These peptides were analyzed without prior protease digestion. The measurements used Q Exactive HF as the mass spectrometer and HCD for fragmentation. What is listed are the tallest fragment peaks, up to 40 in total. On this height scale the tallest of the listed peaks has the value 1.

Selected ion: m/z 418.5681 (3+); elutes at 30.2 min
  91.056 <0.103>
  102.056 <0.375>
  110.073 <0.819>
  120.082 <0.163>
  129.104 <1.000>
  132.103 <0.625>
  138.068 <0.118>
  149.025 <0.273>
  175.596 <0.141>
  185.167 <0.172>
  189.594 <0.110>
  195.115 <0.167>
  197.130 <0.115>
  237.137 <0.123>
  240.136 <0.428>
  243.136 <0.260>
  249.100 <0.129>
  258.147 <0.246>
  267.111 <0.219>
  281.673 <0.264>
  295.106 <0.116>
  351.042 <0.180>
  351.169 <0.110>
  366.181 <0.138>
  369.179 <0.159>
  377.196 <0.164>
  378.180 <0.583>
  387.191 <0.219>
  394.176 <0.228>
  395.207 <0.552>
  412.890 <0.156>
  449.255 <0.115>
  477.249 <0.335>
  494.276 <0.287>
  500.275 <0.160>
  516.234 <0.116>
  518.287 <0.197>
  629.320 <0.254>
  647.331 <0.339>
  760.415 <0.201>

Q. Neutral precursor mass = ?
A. Computed: 1252.682 Da. Method: (m/z − 1.00728) × 3.

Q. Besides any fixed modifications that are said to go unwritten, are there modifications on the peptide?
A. None.

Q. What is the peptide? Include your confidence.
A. KEHVIEKEEL, almost certain

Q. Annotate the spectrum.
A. 102.056 [immonium E] | 110.073 [immonium H] | 132.103 [y(1)+] | 189.594 [b(3)-NH3++] | 237.137 [int(HV)] | 240.136 [b(2)-H2O+] | 243.136 [y(2)-H2O+] | 249.100 [int(EH-H2O)] | 258.147 [b(2)+] | 267.111 [int(EH)] | 366.181 [int(EHV)] | 369.179 [int(EKE-H2O)] | 377.196 [b(3)-H2O+] | 378.180 [b(3)-NH3+] | 387.191 [int(EKE)] | 395.207 [b(3)+] | 412.890 [precursor-NH3+++] | 477.249 [b(4)-NH3+] | 494.276 [b(4)+] | 500.275 [y(4)-H2O+] | 516.234 [int(EKEE)] | 518.287 [y(4)+] | 629.320 [y(5)-H2O+] | 647.331 [y(5)+] | 760.415 [y(6)+]

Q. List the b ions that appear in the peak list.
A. b2, b3 and b4.

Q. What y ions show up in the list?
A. y1, y4, y5 and y6.

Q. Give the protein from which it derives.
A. Trafficking kinesin-binding protein 2 (TRAK2, O60296), residues 299 to 308.

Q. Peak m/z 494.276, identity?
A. The m/z 494.276 peak is b(4)+, meaning the first 4 residues (KEHV), charge 1+.